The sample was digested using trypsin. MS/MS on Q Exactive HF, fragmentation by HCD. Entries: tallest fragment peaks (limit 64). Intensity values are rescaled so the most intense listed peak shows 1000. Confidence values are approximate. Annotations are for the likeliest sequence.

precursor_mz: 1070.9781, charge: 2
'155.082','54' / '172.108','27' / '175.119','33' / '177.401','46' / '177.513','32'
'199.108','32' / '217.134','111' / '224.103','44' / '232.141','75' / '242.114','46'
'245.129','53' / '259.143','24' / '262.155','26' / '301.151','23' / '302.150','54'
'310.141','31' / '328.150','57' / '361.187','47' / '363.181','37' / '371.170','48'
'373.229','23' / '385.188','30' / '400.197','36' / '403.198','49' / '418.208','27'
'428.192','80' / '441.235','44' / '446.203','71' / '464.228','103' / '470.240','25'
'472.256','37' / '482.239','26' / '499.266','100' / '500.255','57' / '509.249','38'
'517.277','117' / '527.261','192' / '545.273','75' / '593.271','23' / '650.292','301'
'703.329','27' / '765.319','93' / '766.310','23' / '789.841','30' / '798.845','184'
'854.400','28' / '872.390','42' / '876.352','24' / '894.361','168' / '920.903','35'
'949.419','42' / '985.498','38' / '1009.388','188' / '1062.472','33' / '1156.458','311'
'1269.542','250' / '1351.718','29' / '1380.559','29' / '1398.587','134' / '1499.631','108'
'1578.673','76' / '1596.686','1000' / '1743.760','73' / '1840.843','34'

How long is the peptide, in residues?
The peptide has 20 residues.

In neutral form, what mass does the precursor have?
2139.942 Da, the result of (m/z minus 1.00728) times 2.

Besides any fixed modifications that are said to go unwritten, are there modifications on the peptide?
No modifications to list.

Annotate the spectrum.
155.082 is GP internal; 175.119 is y1; 199.108 is PT internal; 217.134 is PF-CO internal; 224.103 is SGP-H2O internal; 232.141 is y2; 242.114 is SGP internal; 245.129 is PF internal; 301.151 is b4; 302.150 is GPF internal; 310.141 is PTE-H2O internal; 328.150 is PTE internal; 363.181 is y3; 441.235 is PTEL internal; 464.228 is y4; 517.277 is a6; 527.261 is b6-H2O; 545.273 is b6; 593.271 is y5; 650.292 is y6; 703.329 is PTELFD internal; 765.319 is y7; 789.841 is y14-H2O++; 798.845 is y14++; 854.400 is b9-H2O; 876.352 is y8-H2O; 894.361 is y8; 920.903 is y16++; 949.419 is y17++; 985.498 is b10; 1009.388 is y9; 1062.472 is prec-NH3++; 1156.458 is y10; 1269.542 is y11; 1398.587 is y12; 1499.631 is y13; 1578.673 is y14-H2O; 1596.686 is y14; 1743.760 is y15

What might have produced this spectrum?
#1 VGSGPFPTELFDEDGETMGR (99%)

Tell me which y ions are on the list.
y1, y2, y3, y4, y5, y6, y7, y8, y9, y10, y11, y12, y13, y14, y15, y16 and y17.

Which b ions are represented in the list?
b4, b6 and b10.

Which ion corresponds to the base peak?
m/z 1596.686: y14, the last 14 residues (PTELFDEDGETMGR), charge 1+.

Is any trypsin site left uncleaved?
Missed sites: 0.